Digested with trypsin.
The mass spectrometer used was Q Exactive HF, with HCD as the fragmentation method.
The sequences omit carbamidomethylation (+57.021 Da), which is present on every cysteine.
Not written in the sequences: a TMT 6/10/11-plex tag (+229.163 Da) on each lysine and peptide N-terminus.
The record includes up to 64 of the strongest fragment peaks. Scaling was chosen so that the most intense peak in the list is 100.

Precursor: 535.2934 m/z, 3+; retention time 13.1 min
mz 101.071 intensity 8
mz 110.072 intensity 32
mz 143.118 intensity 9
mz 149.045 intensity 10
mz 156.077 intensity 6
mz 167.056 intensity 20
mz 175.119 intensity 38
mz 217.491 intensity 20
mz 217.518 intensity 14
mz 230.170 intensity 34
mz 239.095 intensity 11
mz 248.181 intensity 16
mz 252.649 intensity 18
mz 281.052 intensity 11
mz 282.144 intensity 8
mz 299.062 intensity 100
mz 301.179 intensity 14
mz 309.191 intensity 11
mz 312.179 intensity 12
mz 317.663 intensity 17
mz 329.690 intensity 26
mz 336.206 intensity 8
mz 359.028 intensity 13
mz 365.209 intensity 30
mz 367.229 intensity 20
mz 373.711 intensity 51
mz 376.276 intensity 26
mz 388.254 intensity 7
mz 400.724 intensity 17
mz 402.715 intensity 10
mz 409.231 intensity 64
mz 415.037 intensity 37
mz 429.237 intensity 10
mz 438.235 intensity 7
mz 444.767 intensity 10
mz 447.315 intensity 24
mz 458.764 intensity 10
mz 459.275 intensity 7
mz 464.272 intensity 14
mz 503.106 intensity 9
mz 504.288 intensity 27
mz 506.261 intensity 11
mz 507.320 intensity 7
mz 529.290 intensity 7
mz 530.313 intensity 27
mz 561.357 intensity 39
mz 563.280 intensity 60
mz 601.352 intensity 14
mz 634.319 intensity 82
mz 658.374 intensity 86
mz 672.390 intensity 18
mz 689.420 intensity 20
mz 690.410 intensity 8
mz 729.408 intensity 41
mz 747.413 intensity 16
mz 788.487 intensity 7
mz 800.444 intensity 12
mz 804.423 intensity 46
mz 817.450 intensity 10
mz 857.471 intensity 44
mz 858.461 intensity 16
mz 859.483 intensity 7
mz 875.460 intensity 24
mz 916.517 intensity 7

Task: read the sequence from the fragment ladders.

The precursor has m/z 535.2934 and charge 3+, which gives a neutral mass of 1602.858 Da.

y series, C-terminal residue first, counted from water plus a proton (19.018):
y1 175.119: +156.101 = R
y2 312.179: +137.060 = H
y4 506.261: +194.082 = a gap (could be G + H, in either order)
y5 563.280: +57.019 = G
y6 634.319: +71.039 = A
y8 804.423: +170.104 = a gap (could be A + V, or G + L/I, in either order)
y9 875.460: +71.037 = A
Subtracting the last y ion from MH+: 728.41 = an unresolved gap

Reading the b ions from the N-terminus, with a proton (1.007) as the start:
b? 459.275: +458.268 = a gap (could be Q + T, after taking off the terminal +229.16, in either order)
b? 530.313: +71.038 = A
b? 601.352: +71.039 = A
b? 658.374: +57.022 = G
b? 729.408: +71.034 = A
b? 800.444: +71.036 = A
b? 857.471: +57.027 = G

Given the precursor mass, the b ion at 857.471 and the y ion at 634.319 break bonds that are 113.08 apart: L/I

So far the sequence reads (458.268 Da)AAGAAGLAG(194.082 Da)HR, with masses in place of the unread parts. Read L as L or I.

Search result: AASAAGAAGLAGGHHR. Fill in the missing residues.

- (tmt)-AAS: calculated 458.269, observed 458.268
- GH: calculated 194.080, observed 194.082
The peptide's calculated mass is 1602.854 Da.

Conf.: 99%
Fragment annotation:
175.119  y1
312.179  y2
506.261  y4
563.280  y5
282.144  y5²⁺
634.319  y6
317.663  y6²⁺
804.423  y8
402.715  y8²⁺
875.460  y9
438.235  y9²⁺
459.275  b3
530.313  b4
601.352  b5
658.374  b6
729.408  b7
800.444  b8
857.471  b9
529.290  parent-H2O³⁺
110.072  H immonium
230.170  tag ion
Likely co-fragmented peptide: HHLEAVQNAK (3+), giving y1 376.276, y2 447.315, b2 504.288, y3 561.357, y4 689.420, y5 788.487, b5 817.450, b6 916.517